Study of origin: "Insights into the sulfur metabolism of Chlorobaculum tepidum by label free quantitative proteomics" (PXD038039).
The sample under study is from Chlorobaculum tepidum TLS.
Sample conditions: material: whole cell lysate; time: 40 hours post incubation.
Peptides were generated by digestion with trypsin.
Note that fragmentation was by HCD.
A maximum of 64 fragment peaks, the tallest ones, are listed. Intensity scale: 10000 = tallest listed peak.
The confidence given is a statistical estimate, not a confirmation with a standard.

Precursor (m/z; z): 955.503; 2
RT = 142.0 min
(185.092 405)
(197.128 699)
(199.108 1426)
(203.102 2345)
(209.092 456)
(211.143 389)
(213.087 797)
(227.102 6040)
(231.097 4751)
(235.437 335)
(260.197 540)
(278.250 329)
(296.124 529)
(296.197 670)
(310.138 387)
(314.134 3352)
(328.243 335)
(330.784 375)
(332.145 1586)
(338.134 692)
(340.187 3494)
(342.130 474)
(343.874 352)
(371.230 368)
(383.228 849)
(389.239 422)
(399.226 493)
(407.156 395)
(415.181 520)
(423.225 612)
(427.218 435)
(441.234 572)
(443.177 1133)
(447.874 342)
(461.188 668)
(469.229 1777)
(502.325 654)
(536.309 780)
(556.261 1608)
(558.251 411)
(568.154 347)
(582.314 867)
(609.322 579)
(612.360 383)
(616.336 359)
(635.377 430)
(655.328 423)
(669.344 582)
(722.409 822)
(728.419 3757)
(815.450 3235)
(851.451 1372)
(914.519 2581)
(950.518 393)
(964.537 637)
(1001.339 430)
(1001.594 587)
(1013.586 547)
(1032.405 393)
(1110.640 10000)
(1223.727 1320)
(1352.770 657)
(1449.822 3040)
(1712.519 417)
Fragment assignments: 1110.64 y10 | 227.10 internal-EP | 231.10 b2 | 728.42 y6 | 340.19 internal-PEL | 314.13 b3-H2O | 815.45 y7 | 1449.82 y13 | 914.52 y8 | 203.10 a2 | 469.23 internal-EPEL | 332.15 b3 | 199.11 internal-EP-CO | 1223.73 y11 | 443.18 b4-H2O | 582.31 internal-PELEI | 383.23 internal-PVVS | 213.09 b2-H2O | 536.31 internal-PELPV | 197.13 internal-PV | 296.20 internal-PVV | 461.19 b4 | 1352.77 y12 | 502.33 y4 | 609.32 internal-PVVSPE | 1013.59 y9 | 260.20 y2 | 209.09 internal-EP-H2O | 427.22 internal-SPEL | 635.38 internal-PELPVV | 389.24 y3 | 185.09 internal-SP | 211.14 internal-LP | 612.36 y11²⁺ | 371.23 y3-H2O
Candidate peptides:
1. TETEPELPVVSPELEIK 0.99
Backbone bonds with an ion: 13 of 16 | Protein: Uncharacterized protein (CT1940, Q8KB51) | Organism: Chlorobaculum tepidum